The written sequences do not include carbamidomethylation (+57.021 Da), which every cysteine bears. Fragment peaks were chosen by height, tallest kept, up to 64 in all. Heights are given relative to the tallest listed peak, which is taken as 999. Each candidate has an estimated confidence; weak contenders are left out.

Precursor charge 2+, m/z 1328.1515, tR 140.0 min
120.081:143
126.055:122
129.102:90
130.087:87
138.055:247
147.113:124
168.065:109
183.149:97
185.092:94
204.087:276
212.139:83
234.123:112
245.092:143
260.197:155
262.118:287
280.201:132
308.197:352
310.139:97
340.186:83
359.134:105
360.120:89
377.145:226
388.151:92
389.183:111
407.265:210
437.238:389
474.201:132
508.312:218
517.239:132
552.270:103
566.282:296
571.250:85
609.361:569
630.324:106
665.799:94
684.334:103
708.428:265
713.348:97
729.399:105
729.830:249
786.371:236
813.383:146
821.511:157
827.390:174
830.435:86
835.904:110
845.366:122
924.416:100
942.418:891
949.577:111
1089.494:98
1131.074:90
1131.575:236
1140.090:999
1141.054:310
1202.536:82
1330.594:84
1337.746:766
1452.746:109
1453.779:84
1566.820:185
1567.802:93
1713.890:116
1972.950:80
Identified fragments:
1140.090	y19^2
942.418	b8
1337.746	y11
609.361	y5
437.238	internal PPIE
308.197	internal PPI
566.282	internal PPIEE
262.118	b2
708.428	y6
1131.575	y19-NH3^2
377.145	b3
508.312	y4
407.265	y3
1566.820	y13
821.511	y7
260.197	y2
813.383	b7
120.081	Imm-F
245.092	b2-NH3
474.201	b4
517.239	internal PYQQ
147.113	y1
1713.890	y14
234.123	a2
949.577	y8
389.183	internal PYQ
630.324	internal PYQQL
359.134	b3-H2O
684.334	b6
924.416	b8-H2O
1089.494	b9
713.348	internal PPIEEF
310.139	internal DPP
1131.074	y19-H2O^2
129.102	y1-H2O
360.120	b3-NH3
130.087	y1-NH3
571.250	b5
340.186	internal PIE
Ranking:
1. NFDPPIEEFNDPYQQLVTTFIK 99%
Chemical formula: C124H179N27O38
Calculated monoisotopic mass: 2654.2904 Da
Explained intensity: 72%
Cleavages seen: 17 of 21
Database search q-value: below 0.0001
Source protein: Prenylcysteine oxidase 1 (Pcyox1, Q9CQF9)
Organism: Mus musculus
Measured neutral mass: 2654.288 Da
Order not shown by the fragments: N1-F2, N10-D11, P12-Q14

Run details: The sample originates from Mus musculus. Conditions of this sample: genotype: wild type; material: forebrain; extract: integral membrane fraction (carbonate-extracted); time: adult. Proteolysis was carried out with trypsin.